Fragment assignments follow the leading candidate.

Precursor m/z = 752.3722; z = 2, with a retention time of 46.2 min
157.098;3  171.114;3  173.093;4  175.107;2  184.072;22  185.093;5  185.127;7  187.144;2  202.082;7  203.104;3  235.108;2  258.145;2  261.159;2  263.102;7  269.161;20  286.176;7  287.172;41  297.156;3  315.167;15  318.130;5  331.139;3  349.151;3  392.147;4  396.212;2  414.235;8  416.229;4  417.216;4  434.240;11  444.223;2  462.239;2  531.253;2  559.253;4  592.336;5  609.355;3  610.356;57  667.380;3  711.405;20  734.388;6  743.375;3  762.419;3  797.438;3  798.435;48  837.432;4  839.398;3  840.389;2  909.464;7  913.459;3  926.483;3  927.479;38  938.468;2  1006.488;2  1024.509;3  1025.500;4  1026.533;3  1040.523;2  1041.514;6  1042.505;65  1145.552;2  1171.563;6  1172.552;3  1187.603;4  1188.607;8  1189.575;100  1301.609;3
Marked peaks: 185.13 y1, 286.18 y2, 414.24 y3, 610.36 y5, 711.41 y6, 798.44 y7, 927.48 y8, 1042.51 y9, 1189.58 y10, 202.08 b3, 315.17 b4, 462.24 b5, 909.46 y8-18, 1171.56 y10-18, 1172.55 y10-17, 184.07 b3-18, 297.16 b4-18, 444.22 b5-18, 559.25 b6-18, 1301.61 b13-18, 287.17 a4, 434.24 a5, 171.11 internal GI, 235.11 internal FD-28, 258.15 internal SGI, 261.16 internal IF, 263.10 internal FD, 318.13 internal EST, 392.15 internal FDE
Proposed peptide: GSGIFDESTPVQTR[+10.0083] (99%)
Modifications: a heavy SILAC label on R14
Theoretical neutral mass: 1502.7241 Da
Share of listed intensity explained: 79%
Source protein: Jupiter microtubule associated homolog 2 (JPT2, Q9H910)
Position in protein: 68-81
Observed mass: 1502.730 Da
Order not shown by the fragments: G1-G3, P10-V11

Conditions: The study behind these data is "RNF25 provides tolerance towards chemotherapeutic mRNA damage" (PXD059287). The sample analysed here came from Homo sapiens. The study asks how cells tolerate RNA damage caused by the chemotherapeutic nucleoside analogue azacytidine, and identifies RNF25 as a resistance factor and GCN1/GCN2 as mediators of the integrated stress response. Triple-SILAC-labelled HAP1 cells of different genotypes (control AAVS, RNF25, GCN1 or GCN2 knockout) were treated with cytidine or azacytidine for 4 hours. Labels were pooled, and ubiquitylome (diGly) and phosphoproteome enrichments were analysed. Recorded for this sample: strain: HAP1; material: cells; dose: 5 µM; time: 4 hours; extract: diGly (ubiquitin remnant) peptide enrichment. Proteolysis was carried out with trypsin. MS2 spectra: HCD, acquired on Q Exactive Plus.